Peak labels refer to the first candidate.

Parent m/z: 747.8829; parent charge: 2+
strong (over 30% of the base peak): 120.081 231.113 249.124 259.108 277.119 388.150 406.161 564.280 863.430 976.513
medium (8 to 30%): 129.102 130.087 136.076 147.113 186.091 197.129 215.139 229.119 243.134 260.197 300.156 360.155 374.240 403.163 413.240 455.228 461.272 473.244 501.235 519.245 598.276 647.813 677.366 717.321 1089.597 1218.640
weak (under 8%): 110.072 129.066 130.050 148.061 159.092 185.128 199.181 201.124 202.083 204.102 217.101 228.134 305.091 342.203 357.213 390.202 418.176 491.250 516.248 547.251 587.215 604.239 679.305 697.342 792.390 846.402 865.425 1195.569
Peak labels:
120.081 → immonium F
129.102 → y1-H2O
130.087 → y1-NH3
147.113 → y1
185.128 → internal AL
201.124 → internal ID-CO
202.083 → internal SN
215.139 → internal EI-CO
217.101 → internal LC
228.134 → internal NL
229.119 → internal ID
243.134 → internal EI
249.124 → a2
259.108 → b2-H2O
260.197 → y2
277.119 → b2
300.156 → internal IDA
305.091 → internal CSN
342.203 → internal IID
357.213 → y3-NH3
374.240 → y3
388.150 → b3-H2O
390.202 → internal FEI
403.163 → internal DALC
406.161 → b3
413.240 → internal IIDA
418.176 → internal LCSN
461.272 → y4
491.250 → a4
501.235 → b4-H2O
519.245 → b4
547.251 → y5-NH3
564.280 → y5
677.366 → y6
846.402 → y8-NH3
863.430 → y8
976.513 → y9
1089.597 → y10
1218.640 → y11
What it could be:
#1 EFEIIDALCSNLK [0.99]
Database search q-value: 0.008 | Neutral mass: 1493.751 Da | Order taken from the database: E1-F2, D6-A7

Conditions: The enzyme used for digestion was trypsin. Fragmentation technique: HCD.